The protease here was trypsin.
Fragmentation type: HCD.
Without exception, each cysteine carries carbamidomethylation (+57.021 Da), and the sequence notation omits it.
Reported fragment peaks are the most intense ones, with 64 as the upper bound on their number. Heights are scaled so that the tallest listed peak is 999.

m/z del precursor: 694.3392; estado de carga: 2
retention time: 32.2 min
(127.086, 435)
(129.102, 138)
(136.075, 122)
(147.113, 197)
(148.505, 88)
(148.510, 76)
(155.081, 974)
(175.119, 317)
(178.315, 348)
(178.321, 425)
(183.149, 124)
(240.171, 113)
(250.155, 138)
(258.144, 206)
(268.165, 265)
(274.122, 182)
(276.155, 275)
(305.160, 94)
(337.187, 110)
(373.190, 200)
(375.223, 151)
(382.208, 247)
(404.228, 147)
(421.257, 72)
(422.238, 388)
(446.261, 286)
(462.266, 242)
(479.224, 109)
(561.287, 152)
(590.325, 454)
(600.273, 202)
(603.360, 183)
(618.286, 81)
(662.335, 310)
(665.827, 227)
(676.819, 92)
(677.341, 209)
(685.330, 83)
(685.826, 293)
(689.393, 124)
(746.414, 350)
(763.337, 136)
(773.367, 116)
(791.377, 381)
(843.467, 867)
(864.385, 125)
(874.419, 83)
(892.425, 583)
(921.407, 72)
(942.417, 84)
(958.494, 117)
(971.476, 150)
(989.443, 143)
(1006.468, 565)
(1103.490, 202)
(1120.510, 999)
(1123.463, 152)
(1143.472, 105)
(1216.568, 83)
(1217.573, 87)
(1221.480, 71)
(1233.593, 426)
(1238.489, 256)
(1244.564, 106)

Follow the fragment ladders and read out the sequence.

At charge 2+, a precursor m/z of 694.3392 gives a neutral mass of 1386.664 Da.

y ladder from the C-terminus, baseline water + proton = 19.018:
y1 147.113: +128.095 = K
y2 276.155: +129.042 = E
y3 375.223: +99.068 = V
y4 446.261: +71.038 = A
y5 561.287: +115.026 = D
y6 662.335: +101.048 = T
y7 791.377: +129.042 = E
y8 892.425: +101.048 = T
y9 1006.468: +114.043 = N
y10 1120.510: +114.042 = N
y11 1233.593: +113.083 = L/I
Delta mass, final y ion to intact peptide (MH+): 154.08 = possibly G + P

For the b series, read from the N-terminus and start from a proton (1.007):
b2 155.081: +154.074 = possibly G + P
b3 268.165: +113.084 = L/I
b4 382.208: +114.043 = N
b 942.417: +560.209 = a stretch that the mass alone does not identify

From these steps alone: (154.074 Da)LNNTETDAVEK. Any L could be I.

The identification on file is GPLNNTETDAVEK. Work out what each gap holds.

154.074 Da is GP, whose residues add up to 154.074.
Peptide mass: 1386.663 Da (calculated).

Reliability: 0.99
Labelled peaks: 147.113 y1, 276.155 y2, 375.223 y3, 446.261 y4, 561.287 y5, 662.335 y6, 791.377 y7, 892.425 y8, 1006.468 y9, 1120.510 y10, 1233.593 y11, 665.827 y12^2+, 155.081 b2, 268.165 b3, 382.208 b4, 942.417 b9, 129.102 y1-H2O, 258.144 y2-H2O, 773.367 y7-H2O, 874.419 y8-H2O, 989.443 y9-NH3, 1103.490 y10-NH3, 1216.568 y11-NH3, 250.155 b3-H2O, 479.224 b5-NH3, 127.086 a2, 240.171 a3, 685.330 prec-H2O^2+, 685.826 prec-NH3^2+, 1217.573 y11-NH3 13C